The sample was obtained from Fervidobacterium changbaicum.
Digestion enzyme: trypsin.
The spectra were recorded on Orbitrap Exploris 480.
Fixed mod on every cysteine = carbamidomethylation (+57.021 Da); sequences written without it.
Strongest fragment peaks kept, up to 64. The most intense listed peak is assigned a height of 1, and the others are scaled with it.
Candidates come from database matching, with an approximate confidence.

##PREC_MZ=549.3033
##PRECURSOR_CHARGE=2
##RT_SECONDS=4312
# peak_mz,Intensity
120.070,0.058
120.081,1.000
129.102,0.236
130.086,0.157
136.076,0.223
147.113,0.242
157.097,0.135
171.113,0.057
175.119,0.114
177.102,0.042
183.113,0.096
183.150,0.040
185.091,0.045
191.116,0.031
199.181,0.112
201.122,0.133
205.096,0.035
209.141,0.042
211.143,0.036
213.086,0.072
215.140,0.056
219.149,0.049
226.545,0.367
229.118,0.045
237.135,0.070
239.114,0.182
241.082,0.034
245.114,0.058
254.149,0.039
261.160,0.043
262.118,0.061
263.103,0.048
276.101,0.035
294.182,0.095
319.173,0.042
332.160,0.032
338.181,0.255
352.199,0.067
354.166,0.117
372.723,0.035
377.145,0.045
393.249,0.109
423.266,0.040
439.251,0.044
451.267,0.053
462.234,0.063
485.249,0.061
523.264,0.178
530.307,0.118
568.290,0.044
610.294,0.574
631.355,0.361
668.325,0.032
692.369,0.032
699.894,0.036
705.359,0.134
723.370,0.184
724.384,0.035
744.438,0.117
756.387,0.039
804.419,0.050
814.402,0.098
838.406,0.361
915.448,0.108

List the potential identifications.
[Gln->pyro-Glu]-QELITHVFK
Posterior probability: 0.99
Could also be: nothing close

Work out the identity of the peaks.
imm F 120.081 | y1-H2O 129.102 | y1-NH3 130.086 | y1 147.113 | a2 213.086 | b2 241.082 | y2 294.182 | int. THV 338.181 | int. ITH 352.199 | b3 354.166 | y6++ 372.723 | y3 393.249 | int. ITHV 451.267 | int. THVF 485.249 | y4 530.307 | b5 568.290 | y5 631.355 | b6 705.359 | y6 744.438 | b7 804.419

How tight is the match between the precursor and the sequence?
Since the calculated m/z is 549.3031, the error works out to +0.3 ppm.